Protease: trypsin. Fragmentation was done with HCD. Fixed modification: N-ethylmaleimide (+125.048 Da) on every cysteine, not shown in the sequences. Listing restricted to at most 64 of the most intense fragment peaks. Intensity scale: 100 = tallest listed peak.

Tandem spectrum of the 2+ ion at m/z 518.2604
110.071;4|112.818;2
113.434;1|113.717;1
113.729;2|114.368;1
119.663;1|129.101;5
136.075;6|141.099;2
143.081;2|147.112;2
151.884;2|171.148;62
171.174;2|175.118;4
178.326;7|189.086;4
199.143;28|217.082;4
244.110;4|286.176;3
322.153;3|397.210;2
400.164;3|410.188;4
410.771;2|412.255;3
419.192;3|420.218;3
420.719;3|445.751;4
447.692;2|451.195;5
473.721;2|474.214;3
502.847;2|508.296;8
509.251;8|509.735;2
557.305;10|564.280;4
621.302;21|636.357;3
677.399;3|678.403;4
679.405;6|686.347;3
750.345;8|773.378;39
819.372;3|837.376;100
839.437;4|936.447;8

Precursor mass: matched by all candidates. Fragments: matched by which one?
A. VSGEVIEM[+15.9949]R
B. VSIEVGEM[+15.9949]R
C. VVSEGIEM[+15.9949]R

It is C, VVSEGIEM[+15.9949]R.

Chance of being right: 99%
Fragment annotation:
171.148: a2
175.118: y1
189.086: int(SE-CO)
199.143: b2
217.082: int(SE)
286.176: b3
322.153: y2
397.210: b4-H2O
410.188: y7-H2O++
419.192: y7++
451.195: y3
509.251: precursor-H2O++
557.305: y5-CH4SO
564.280: y4
621.302: y5
686.347: y6-CH4SO
750.345: y6
773.378: y7-CH4SO
819.372: y7-H2O
837.376: y7
936.447: y8